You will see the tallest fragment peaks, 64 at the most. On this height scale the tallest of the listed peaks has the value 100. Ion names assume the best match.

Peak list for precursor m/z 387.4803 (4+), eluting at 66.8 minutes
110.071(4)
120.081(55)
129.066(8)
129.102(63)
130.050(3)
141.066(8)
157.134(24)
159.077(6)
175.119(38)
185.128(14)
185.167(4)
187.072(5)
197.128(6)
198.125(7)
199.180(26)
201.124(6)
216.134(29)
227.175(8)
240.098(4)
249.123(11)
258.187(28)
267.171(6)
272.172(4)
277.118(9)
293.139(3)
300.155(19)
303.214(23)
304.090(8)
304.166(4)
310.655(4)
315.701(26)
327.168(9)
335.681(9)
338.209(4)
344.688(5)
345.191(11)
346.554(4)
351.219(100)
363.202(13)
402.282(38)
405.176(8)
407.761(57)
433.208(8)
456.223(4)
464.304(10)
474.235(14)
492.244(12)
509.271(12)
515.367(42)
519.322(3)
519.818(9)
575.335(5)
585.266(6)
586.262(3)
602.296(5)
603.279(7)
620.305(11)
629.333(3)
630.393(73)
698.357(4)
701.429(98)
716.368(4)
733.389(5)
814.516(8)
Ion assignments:
mz,ion
120.081,imm. F
157.134,int IA-CO
159.077,int AD-CO
175.119,y1
185.128,int IA
187.072,int AD
198.125,b2-H2O
199.180,int LI-CO
216.134,b2
227.175,int LI
249.123,int FE-CO
258.187,y4²⁺
277.118,int FE
300.155,int IAD
303.214,y2
310.655,b5²⁺
315.701,y5²⁺
345.191,b3-H2O
351.219,y6²⁺
363.202,b3
402.282,y3
405.176,int FEQ
407.761,y7²⁺
464.304,y8²⁺
474.235,b4-H2O
492.244,b4
515.367,y4
519.322,y9-H2O²⁺
519.818,y9-NH3²⁺
602.296,b5-H2O
603.279,b5-NH3
620.305,b5
630.393,y5
701.429,y6
716.368,b6-NH3
733.389,b6
814.516,y7
Interpretation: SKFEQLIADLVKR (prob. 0.99)
Mods: none
Mass error: +2.7 ppm
Matched intensity: 81%
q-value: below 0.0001
Order not fixed by the main ion series: S1-K2

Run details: Source organism: Maribacter sp. MAR_2009_72. Experimental condition: strain: MAR_2009_72 (DSM 29384); material: cells; medium: HaHa_100V with 0.3 g/L casamino acids; treatment: galactose; dose: 2 g/L; time: harvest at OD600 0.25. Cleavage enzyme: trypsin. Mass spectrometer: Q Exactive HF. Fragmentation method: HCD.